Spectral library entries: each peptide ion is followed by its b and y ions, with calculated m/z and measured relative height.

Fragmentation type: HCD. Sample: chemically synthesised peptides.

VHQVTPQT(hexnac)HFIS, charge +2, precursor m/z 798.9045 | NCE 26
237.135 999 "b2+"
365.193 470 "b3+"
464.262 160 "b4+"
565.309 140 "b5+"
689.841 130 "b10++"
746.383 150 "b11++"
1032.500 120 "y7+"

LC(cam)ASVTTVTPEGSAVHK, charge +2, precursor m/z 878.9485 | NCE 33
147.113 10 "y1+"
274.122 569 "b2+"
284.172 280 "y2+"
345.159 310 "b3+"
383.240 120 "y3+"
432.191 170 "b4+"
454.277 70 "y4+"
531.260 70 "b5+"
598.331 200 "y6+"
632.307 40 "b6+"
727.373 50 "y7+"
733.355 40 "b7+"
742.391 40 "y15++"
824.426 999 "y8+"
925.474 909 "y9+"
1024.542 340 "y10+"
1125.590 420 "y11+"
1226.638 889 "y12+"
1325.706 150 "y13+"
1412.738 170 "y14+"
1483.775 160 "y15+"

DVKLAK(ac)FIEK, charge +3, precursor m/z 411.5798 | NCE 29
147.113 939 "y1+"
215.103 270 "b2+"
276.155 889 "y2+"
343.198 70 "b3+"
389.239 749 "y3+"
456.282 509 "b4+"
509.818 699 "y8++"
527.319 509 "b5+"
536.308 999 "y4+"
559.353 70 "y9++"
697.424 210 "b6+"
706.413 310 "y5+"
777.451 529 "y6+"
890.535 440 "y7+"

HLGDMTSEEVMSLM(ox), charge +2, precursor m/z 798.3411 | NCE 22
166.053 999 "y1+"
251.150 20 "b2+"
279.137 569 "y2+"
366.169 629 "y3+"
423.199 10 "b4+"
497.210 430 "y4+"
500.706 90 "b9++"
550.240 310 "b10++"
554.239 30 "b5+"
596.278 100 "y5+"
615.760 130 "b11++"
655.287 50 "b6+"
659.276 220 "b12++"
715.818 50 "b13++"
725.321 30 "y6+"
742.319 40 "b7+"
854.363 20 "y7+"
871.361 90 "b8+"
941.395 20 "y8+"
1000.404 250 "b9+"
1042.443 20 "y9+"
1099.472 579 "b10+"
1230.513 669 "b11+"
1317.545 330 "b12+"
1430.629 280 "b13+"

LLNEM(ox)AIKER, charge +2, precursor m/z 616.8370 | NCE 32
175.119 240 "y1+"
227.175 470 "b2+"
304.162 210 "y2+"
341.218 160 "b3+"
382.210 80 "y6++"
432.257 390 "y3+"
446.731 120 "y7++"
470.261 70 "b4+"
503.753 999 "y8++"
545.341 250 "y4+"
560.295 569 "y9++"
688.333 50 "b6+"
763.413 310 "y6+"
801.417 20 "b7+"
892.456 290 "y7+"
1006.499 819 "y8+"
1058.555 30 "b9+"
1119.583 50 "y9+"

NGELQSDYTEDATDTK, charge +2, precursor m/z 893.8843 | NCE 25
147.113 50 "y1+"
172.072 350 "b2+"
248.160 160 "y2+"
301.114 789 "b3+"
363.187 110 "y3+"
414.198 500 "b4+"
464.235 160 "y4+"
535.272 140 "y5+"
542.257 290 "b5+"
629.289 80 "b6+"
650.299 190 "y6+"
687.289 70 "y12++"
743.831 150 "y13++"
744.316 210 "b7+"
779.342 160 "y7+"
808.352 40 "y14++"
836.863 60 "y15++"
880.389 370 "y8+"
907.379 70 "b8+"
1008.427 40 "b9+"
1043.453 280 "y9+"
1137.469 20 "b10+"
1158.480 350 "y10+"
1245.512 999 "y11+"
1252.496 50 "b11+"
1323.534 20 "b12+"
1373.570 480 "y12+"
1486.654 270 "y13+"
1539.608 10 "b14+"

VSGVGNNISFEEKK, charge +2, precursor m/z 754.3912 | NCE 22
147.113 80 "y1+"
187.108 80 "b2+"
244.129 120 "b3+"
275.208 230 "y2+"
343.198 210 "b4+"
400.219 40 "b5+"
404.250 100 "y3+"
514.262 40 "b6+"
533.293 80 "y4+"
583.296 240 "y10++"
628.305 40 "b7+"
632.830 180 "y11++"
661.341 999 "y12++"
680.361 100 "y5+"
704.857 749 "y13++"
741.389 180 "b8+"
767.393 450 "y6+"
880.477 130 "y7+"
994.520 120 "y8+"
1104.532 40 "b11+"
1108.563 120 "y9+"
1165.585 659 "y10+"
1233.575 130 "b12+"
1321.675 80 "y12+"
1361.670 60 "b13+"

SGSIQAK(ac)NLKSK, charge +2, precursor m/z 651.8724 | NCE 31
145.061 50 "b2+"
147.113 230 "y1+"
232.093 390 "b3+"
234.145 440 "y2+"
345.177 170 "b4+"
362.240 210 "y3+"
475.324 70 "y4+"
479.788 120 "y8++"
536.330 250 "y9++"
544.273 110 "b6+"
579.846 270 "y10++"
589.367 240 "y5+"
608.356 150 "y11++"
714.378 50 "b7+"
759.472 410 "y6+"
830.509 909 "y7+"
958.568 999 "y8+"
1071.652 40 "y9+"
1156.632 60 "b11+"

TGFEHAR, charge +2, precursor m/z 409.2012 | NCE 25
159.076 380 "b2+"
175.119 130 "y1+"
246.156 220 "y2+"
256.632 70 "y4++"
306.145 160 "b3+"
330.167 759 "y5++"
358.677 999 "y6++"
383.215 589 "y3+"
435.187 60 "b4+"
512.258 749 "y4+"
572.246 70 "b5+"
643.283 20 "b6+"
659.326 579 "y5+"
716.347 370 "y6+"

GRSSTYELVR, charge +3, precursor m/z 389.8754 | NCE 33
175.119 829 "y1+"
214.130 90 "b2+"
274.187 390 "y2+"
301.162 70 "b3+"
387.271 829 "y3+"
388.194 140 "b4+"
489.242 669 "b5+"
516.314 999 "y4+"
652.305 180 "b6+"
679.377 170 "y5+"
781.348 100 "b7+"

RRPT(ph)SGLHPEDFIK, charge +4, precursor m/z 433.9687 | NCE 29
147.113 350 "y1+"
157.108 30 "b2++"
260.197 90 "y2+"
296.142 20 "b4++"
313.210 40 "b2+"
329.162 50 "b8+++"
368.169 130 "b6++"
374.697 829 "y6++"
404.528 140 "b10+++"
407.265 80 "y3+"
424.711 270 "b7++"
442.870 999 "b11+++"
491.893 100 "b12+++"
493.240 380 "b8++"
522.292 130 "y4+"
571.796 40 "y10++"
606.288 50 "b10++"
651.335 210 "y5+"
663.801 290 "b11++"
737.335 90 "b12++"
748.388 250 "y6+"
848.414 110 "b7+"
985.473 30 "b8+"

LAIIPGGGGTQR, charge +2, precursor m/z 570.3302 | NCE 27
185.128 90 "b2+"
298.213 480 "b3+"
365.186 220 "y8++"
411.297 80 "b4+"
421.728 60 "y9++"
632.311 30 "y7+"
729.364 999 "y8+"
842.448 60 "y9+"
955.532 20 "y10+"

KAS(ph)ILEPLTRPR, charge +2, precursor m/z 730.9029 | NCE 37
175.119 450 "y1+"
200.139 500 "b2+"
272.172 260 "y2+"
370.232 310 "y6++"
428.273 80 "y3+"
547.838 220 "y9++"
739.457 999 "y6+"
868.500 300 "y7+"
981.584 380 "y8+"
1094.668 170 "y9+"

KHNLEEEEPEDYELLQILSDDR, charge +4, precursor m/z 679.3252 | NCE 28
175.119 190 "y1+"
266.161 20 "b2+"
290.146 270 "y2+"
303.148 40 "y5++"
359.690 30 "y6++"
405.173 130 "y3+"
423.719 30 "y7++"
440.712 20 "b7++"
492.205 609 "y4+"
505.233 120 "b8++"
548.234 20 "b13+++"
605.289 909 "y5+"
618.281 60 "b10++"
622.331 60 "b5+"
623.623 30 "b15+++"
675.794 250 "b11++"
718.373 569 "y6+"
751.373 50 "b6+"
757.326 240 "b12++"
821.847 999 "b13++"
846.432 390 "y7+"
853.418 60 "y14++"
878.389 789 "b14++"
880.416 70 "b7+"
934.931 230 "b15++"
959.516 110 "y8+"
998.960 250 "b16++"
1009.458 210 "b8+"
1055.502 50 "b17++"